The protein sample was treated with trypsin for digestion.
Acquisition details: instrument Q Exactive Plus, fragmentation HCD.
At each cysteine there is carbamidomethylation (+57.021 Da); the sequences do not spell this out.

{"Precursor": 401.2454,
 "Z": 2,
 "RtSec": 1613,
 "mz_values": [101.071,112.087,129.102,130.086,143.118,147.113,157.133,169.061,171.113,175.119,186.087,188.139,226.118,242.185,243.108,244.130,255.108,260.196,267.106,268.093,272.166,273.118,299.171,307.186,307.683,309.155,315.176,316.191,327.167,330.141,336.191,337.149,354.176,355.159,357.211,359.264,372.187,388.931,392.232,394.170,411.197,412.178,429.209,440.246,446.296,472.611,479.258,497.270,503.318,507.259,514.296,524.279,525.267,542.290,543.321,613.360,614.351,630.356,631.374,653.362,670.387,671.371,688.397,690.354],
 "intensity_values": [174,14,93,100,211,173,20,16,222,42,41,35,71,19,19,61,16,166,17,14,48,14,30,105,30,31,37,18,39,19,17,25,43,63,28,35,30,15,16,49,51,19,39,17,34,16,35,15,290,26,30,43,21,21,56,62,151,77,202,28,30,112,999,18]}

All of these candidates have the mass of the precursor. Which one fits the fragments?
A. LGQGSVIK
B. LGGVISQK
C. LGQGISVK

Selected: A, LGQGSVIK. Counting the matched b and y ions gives 11 for A, 5 for B and 8 for C.

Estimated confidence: high, 99%
Assignments: y1 147.113; y2 260.196; y3 359.264; y4 446.296; y5 503.318; y6 631.374; y6^2+ 316.191; y7 688.397; b2 171.113; b3 299.171; b6 542.290; y1-18 129.102; y1-17 130.086; y2-18 242.185; y6-18 613.360; y6-17 614.351; y6-18^2+ 307.186; y7-18 670.387; y7-17 671.371; y7-17^2+ 336.191; b6-18 524.279; b6-17 525.267; a2 143.118; a6 514.296; internal GQ 186.087; internal GSV-18 226.118; internal GQG 243.108; internal GSV 244.130; internal QGS-18 255.108; internal QGS 273.118; internal GQGS 330.141; internal GSVI 357.211; internal QGSV 372.187; imm. Q 101.071